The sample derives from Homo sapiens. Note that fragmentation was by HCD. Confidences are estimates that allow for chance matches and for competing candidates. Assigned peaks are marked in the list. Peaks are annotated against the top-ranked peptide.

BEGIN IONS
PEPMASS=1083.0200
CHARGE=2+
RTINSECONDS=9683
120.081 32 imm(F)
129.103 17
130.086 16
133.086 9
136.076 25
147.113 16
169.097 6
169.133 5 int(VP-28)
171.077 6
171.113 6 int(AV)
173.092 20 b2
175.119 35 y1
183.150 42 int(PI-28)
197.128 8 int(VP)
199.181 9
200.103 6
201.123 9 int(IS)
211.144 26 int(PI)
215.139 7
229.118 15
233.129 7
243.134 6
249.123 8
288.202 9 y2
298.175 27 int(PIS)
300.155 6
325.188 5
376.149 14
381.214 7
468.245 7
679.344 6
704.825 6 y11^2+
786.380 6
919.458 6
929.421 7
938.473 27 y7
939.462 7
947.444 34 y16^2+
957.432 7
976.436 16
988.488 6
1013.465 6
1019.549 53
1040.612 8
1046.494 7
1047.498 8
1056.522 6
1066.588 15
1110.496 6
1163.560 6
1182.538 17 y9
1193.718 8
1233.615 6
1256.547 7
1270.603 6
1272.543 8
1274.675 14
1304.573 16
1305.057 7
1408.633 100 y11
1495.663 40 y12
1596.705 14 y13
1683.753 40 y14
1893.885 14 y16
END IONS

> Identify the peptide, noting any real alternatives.
  TAVPISTSPEEDSTWEFLR	near certain

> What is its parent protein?
Spermine synthase (SMS, P52788), residues 278 to 296.

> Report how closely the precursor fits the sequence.
Computed m/z 1083.0235, giving -3.2 ppm error.

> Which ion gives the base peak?
At m/z 1408.633 the ion is y11, which denotes the last 11 residues (PEEDSTWEFLR), charge 1+.